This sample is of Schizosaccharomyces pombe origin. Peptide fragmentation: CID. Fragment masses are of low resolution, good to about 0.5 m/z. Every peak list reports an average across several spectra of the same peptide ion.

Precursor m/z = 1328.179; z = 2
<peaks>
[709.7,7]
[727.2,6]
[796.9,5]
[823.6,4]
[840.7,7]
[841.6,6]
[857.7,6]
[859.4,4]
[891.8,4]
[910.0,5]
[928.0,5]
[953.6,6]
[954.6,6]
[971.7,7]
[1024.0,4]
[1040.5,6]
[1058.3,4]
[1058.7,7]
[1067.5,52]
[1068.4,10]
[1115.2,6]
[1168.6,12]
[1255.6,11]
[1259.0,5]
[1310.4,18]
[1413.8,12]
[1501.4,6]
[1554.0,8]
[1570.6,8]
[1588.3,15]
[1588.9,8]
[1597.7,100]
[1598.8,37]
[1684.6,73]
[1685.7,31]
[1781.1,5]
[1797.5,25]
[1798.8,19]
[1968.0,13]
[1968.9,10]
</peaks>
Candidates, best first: {"LSLINFGILSPSASSTPLTDSESYR": "very strong, 99%"}
Mods: none
Theoretical neutral mass: 2654.3439 Da
Order not shown by the fragments: L1-I4, G7-L9, P11-S12, A13-S14, P17-L18, T19-R25
Marked peaks: 1067.5 (y9) | 1168.6 (y10) | 1255.6 (y11) | 1413.8 (y13) | 1597.7 (y15) | 1684.6 (y16) | 1968.0 (y19) | 1058.3 (y20(2+)) | 1115.2 (y21(2+)) | 971.7 (b9) | 1058.7 (b10) | 1588.9 (b16) | 1798.8 (b18) | 840.7 (b8-H2O) | 953.6 (b9-H2O) | 1040.5 (b10-H2O) | 1781.1 (b18-H2O) | 1068.4 (y9 iso1) | 1598.8 (y15 iso1) | 1685.7 (y16 iso1) | 1968.9 (y19 iso1)